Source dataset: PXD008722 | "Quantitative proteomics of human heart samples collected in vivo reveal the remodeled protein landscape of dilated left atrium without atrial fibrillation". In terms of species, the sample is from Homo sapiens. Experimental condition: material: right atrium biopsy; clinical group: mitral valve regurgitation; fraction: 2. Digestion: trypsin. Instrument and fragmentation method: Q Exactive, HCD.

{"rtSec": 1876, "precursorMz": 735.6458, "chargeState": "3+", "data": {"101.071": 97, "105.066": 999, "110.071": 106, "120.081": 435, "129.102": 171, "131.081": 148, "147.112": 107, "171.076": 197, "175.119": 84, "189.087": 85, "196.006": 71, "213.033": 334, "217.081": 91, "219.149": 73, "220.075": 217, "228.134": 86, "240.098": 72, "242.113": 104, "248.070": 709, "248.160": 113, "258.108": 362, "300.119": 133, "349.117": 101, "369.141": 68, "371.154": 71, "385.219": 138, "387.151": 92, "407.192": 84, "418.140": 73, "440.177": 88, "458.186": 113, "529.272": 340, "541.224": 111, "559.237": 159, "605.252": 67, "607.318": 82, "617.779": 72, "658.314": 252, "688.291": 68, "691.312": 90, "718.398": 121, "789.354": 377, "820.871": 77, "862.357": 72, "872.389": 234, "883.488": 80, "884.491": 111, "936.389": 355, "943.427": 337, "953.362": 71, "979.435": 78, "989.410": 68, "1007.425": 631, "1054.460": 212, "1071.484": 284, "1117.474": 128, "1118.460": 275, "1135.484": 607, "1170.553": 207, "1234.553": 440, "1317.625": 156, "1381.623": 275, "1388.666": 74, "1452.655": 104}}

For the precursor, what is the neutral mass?
M = (m/z − 1.00728) × 3 = 2203.916 Da.

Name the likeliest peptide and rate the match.
- SC[+57.0215]TSESTAFVQAM[+15.9949]MEGSHTK 95%
- SC[+57.0215]TSESTAFVQAMM[+15.9949]EGSHTK 5%

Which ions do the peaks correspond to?
101.07 Imm-Q, 110.07 Imm-H, 120.08 Imm-F, 129.10 y1-H2O, 147.11 y1, 171.08 internal TS-H2O, 189.09 internal TS, 217.08 internal SE, 220.08 a2, 228.13 internal VQ, 248.07 b2, 248.16 y2, 349.12 b3, 385.22 y3, 407.19 internal STAF, 418.14 b4-H2O, 529.27 y5, 559.24 y10-H2O(2+), 617.78 y11(2+), 658.31 y6, 691.31 y12(2+), 789.35 y7, 820.87 y15(2+), 872.39 y8-CH4SO, 936.39 y8, 943.43 y9-CH4SO, 953.36 b9-H2O, 979.44 y18(2+), 989.41 y9-H2O, 1007.43 y9, 1071.48 y10-CH4SO, 1117.47 y10-H2O, 1118.46 y10-NH3, 1135.48 y10, 1170.55 y11-CH4SO, 1234.55 y11, 1317.63 y12-CH4SO, 1381.62 y12, 1388.67 y13-CH4SO, 1452.66 y13

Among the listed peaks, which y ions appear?
y1, y2, y3, y5, y6, y7, y8, y9, y10, y11, y12, y13, y15 and y18.